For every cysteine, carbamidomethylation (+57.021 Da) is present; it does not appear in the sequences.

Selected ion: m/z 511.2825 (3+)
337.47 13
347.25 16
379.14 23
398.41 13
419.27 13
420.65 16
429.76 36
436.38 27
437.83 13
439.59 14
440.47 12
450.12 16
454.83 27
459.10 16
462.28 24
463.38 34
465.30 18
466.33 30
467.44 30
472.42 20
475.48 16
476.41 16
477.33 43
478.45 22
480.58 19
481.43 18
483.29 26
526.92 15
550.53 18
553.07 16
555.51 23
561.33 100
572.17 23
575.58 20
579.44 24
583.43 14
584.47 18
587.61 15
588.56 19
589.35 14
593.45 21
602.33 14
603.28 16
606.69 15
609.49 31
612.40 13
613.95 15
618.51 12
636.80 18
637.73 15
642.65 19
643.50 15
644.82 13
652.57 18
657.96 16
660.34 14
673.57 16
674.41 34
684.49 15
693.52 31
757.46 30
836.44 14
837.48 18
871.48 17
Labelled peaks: 347.25 = y3 +LSK; 462.28 = y4 +D; 561.33 = y5 +V; 674.41 = y6 +L; 602.33 = y11++; 757.46 = b7; 429.76 = b8++ +T; 693.52 = b13++; 477.33 = b9-H2O++; 593.45 = b11++ or y11-H2O++
Sequence: KLSDQANTLVDLSK (confident, 99%)
Mods: none | Explained intensity: 26% | Bonds covered: 7 of 13 | Observed mass: 1530.826 Da

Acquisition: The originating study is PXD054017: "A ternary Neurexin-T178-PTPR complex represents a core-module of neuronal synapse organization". The study covers Mus musculus and Rattus norvegicus. Conditions of this sample: material: brain membrane fraction; genotype: NRX3 knockout; treatment: affinity purification with anti-NRX3; method: Orbitrap Elite, CID top10. The protease here was trypsin. Fragmentation = CID. The fragment scans are low resolution (about ±0.5 m/z).